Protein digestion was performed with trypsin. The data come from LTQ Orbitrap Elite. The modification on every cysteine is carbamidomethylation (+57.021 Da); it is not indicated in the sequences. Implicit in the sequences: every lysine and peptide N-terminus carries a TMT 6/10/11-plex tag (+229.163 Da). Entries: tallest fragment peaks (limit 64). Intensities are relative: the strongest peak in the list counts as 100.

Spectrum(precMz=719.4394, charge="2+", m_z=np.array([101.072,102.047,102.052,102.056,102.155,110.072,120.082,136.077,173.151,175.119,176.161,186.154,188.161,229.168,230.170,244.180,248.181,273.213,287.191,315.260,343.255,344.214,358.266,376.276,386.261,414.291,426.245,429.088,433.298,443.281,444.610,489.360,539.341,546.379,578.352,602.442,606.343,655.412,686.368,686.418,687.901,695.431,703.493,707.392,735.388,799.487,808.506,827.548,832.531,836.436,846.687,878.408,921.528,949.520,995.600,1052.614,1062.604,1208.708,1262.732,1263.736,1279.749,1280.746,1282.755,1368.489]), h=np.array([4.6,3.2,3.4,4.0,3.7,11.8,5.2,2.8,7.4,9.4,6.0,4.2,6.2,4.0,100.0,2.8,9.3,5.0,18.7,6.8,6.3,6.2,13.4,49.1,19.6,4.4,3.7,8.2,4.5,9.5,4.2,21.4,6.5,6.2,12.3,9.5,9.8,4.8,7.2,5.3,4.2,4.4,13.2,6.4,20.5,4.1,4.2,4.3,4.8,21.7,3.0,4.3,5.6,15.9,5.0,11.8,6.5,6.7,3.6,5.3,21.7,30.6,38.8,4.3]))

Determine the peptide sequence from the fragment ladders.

The precursor m/z of 719.4394 at charge 2+ translates to a neutral mass of 1436.864 Da.

y series (read from the C-terminus; start 19.018, water plus a proton):
y1 376.276: +357.258 = K(+229.16)
y2 489.360: +113.084 = L/I
y3 602.442: +113.082 = L/I
y4 703.493: +101.051 = T
y5 832.531: +129.038 = E
y6 995.600: +163.069 = Y
y7 1052.614: +57.014 = G
MH+ - last y ion: 385.26 = possibly R, or G + V, after taking off the terminal +229.16

b series, N-terminal end first, starting from the mass of a proton (1.007):
b1 287.191: +286.184 = G with the terminal +229.16
b2 386.261: +99.070 = V
b3 443.281: +57.020 = G
b4 606.343: +163.062 = Y
b5 735.388: +129.045 = E
b6 836.436: +101.048 = T
b7 949.520: +113.084 = L/I
b8 1062.604: +113.084 = L/I
Beyond the last b ion, up to the whole peptide (MH+, less water): 357.26 = K(+229.16)

GVGYETILK, calculated mass 1436.864 Da, is the peptide that was matched. Caveat: nothing in these steps tells L from I.

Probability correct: 99%
Interpreted peaks:
| m/z | ion |
|---|---|
| 102.056 | Imm-E |
| 136.077 | Imm-Y |
| 230.170 | tag ion |
| 287.191 | b(1) |
| 358.266 | a(2) |
| 376.276 | y(1) |
| 386.261 | b(2) |
| 443.281 | b(3) |
| 489.360 | y(2) |
| 578.352 | a(4) |
| 602.442 | y(3) |
| 606.343 | b(4) |
| 703.493 | y(4) |
| 707.392 | a(5) |
| 735.388 | b(5) |
| 832.531 | y(5) |
| 836.436 | b(6) |
| 921.528 | a(7) |
| 949.520 | b(7) |
| 995.600 | y(6) |
| 1052.614 | y(7) |
| 1062.604 | b(8) |